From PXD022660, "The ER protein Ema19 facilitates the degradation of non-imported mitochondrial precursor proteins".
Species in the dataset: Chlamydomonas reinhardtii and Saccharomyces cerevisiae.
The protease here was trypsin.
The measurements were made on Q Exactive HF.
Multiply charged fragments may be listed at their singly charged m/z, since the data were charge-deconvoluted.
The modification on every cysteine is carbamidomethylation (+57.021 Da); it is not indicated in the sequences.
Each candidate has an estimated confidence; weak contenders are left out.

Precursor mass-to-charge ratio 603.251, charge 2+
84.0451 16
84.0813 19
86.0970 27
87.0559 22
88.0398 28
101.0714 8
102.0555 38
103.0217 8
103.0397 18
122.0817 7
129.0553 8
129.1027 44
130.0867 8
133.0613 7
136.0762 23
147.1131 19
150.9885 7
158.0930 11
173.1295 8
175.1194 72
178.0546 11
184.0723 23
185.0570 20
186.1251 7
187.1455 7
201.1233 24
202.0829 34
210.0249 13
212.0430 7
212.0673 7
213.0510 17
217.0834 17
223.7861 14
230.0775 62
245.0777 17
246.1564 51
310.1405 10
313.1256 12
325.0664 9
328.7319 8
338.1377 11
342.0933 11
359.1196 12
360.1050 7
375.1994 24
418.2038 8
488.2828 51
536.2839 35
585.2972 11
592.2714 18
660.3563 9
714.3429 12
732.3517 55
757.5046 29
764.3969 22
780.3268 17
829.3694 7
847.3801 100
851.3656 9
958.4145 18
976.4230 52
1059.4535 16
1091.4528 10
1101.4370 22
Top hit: NDEDEDLEAR
Confidence: 99%
Formula: C46H72N14O24 | Calculated monoisotopic mass: 1204.4844 Da | Explained intensity: 59% | Bond coverage: 8 of 9
Peaks accounted for: 84.0451 -> E-H2O immonium, 86.0970 -> L/I immonium, 87.0559 -> a1, 88.0398 -> D immonium, 102.0555 -> E immonium, 158.0930 -> y1-NH3, 175.1194 -> y1, 202.0829 -> a2, 212.0673 -> b2-H2O, 213.0510 -> b2-NH3, 217.0834 -> internal DE-CO, 230.0775 -> b2, 245.0777 -> internal DE, 246.1564 -> y2, 342.0933 -> b3-NH3, 359.1196 -> b3, 360.1050 -> internal DED, 375.1994 -> y3, 488.2828 -> y4, 585.2972 -> y5-H2O, 714.3429 -> y6-H2O, 732.3517 -> y6, 829.3694 -> y7-H2O, 847.3801 -> y7, 958.4145 -> y8-H2O, 976.4230 -> y8, 1091.4528 -> y9